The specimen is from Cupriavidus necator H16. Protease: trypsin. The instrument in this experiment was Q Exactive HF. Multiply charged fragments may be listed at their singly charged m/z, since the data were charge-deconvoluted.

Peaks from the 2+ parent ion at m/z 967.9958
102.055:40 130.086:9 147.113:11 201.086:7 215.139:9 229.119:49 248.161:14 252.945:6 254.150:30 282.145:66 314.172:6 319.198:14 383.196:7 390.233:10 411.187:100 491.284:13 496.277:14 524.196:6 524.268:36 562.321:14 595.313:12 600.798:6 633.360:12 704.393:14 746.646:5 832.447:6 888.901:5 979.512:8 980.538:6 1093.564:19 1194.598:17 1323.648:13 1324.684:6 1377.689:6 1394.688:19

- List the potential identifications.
  QAVEIAETNFQAAATAATK (0.99)

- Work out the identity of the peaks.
  imm. E = 102.055, y1-NH3 = 130.086, y1 = 147.113, AE internal = 201.086, VE internal = 229.119, y2 = 248.161, b3-NH3 = 282.145, EIA internal = 314.172, y3 = 319.198, y4 = 390.233, b4-NH3 = 411.187, y5 = 491.284, b5-NH3 = 524.268, y6 = 562.321, b6-NH3 = 595.313, y7 = 633.360, y8 = 704.393, y9 = 832.447, y10 = 979.512, y11 = 1093.564, y12 = 1194.598, y13 = 1323.648, y14-NH3 = 1377.689, y14 = 1394.688